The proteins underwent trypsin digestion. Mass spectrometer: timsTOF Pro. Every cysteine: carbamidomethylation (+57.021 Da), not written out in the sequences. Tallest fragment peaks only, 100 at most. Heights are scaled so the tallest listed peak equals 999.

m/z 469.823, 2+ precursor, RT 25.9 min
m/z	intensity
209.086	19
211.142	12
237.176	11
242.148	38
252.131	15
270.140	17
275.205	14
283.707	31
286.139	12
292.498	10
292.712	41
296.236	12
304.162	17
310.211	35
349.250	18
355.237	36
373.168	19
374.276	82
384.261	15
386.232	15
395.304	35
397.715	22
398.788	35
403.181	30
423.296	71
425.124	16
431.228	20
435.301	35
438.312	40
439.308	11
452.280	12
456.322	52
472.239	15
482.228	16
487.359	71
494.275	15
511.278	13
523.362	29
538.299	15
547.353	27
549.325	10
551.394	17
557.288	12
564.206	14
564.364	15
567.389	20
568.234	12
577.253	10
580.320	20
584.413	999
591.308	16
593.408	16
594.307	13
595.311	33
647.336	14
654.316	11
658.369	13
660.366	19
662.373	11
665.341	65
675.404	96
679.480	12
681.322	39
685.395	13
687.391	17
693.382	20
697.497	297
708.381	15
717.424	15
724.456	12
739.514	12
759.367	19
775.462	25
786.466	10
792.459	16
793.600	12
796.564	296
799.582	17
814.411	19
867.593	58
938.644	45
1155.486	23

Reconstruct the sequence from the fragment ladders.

A neutral mass of 937.631 Da follows from the precursor at m/z 469.823 with charge 2+.

Start at 19.018 (water plus a proton) and follow the y series from the C-terminus:
y2 275.205: +256.187 = a gap consistent with K + K
y3 374.276: +99.071 = V
y4 487.359: +113.083 = L/I
y5 584.413: +97.054 = P
y6 697.497: +113.084 = L/I
y7 796.564: +99.067 = V
y8 867.593: +71.029 = A
Remainder from the last y ion to MH+: 71.05 = A

b ladder, starting at 1.007 for a proton, read from the N-terminus:
b(n) 242.148: +241.141 = a gap that may be L/I + Q (this step gives no order)
b(n) 355.237: +113.089 = L/I
b(n) 452.280: +97.043 = P

Result: AAVLPLV{256.187}, incomplete where a mass is shown. L is written for L/I.

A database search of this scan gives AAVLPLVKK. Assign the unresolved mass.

Gap 256.187 -> KK (256.190)
The peptide's calculated mass is 937.632 Da.

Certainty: near certain, 99%
Peak identities: y2 = 275.205, y3 = 374.276, y4 = 487.359, y5 = 584.413, y5++ = 292.712, y6 = 697.497, y6++ = 349.250, y7 = 796.564, y7++ = 398.788, y8 = 867.593, b3 = 242.148, b4 = 355.237, b5 = 452.280, y5-NH3 = 567.389, b6-H2O = 547.353, precursor = 938.644, int LP = 211.142, int VLP = 310.211, int VLPL = 423.296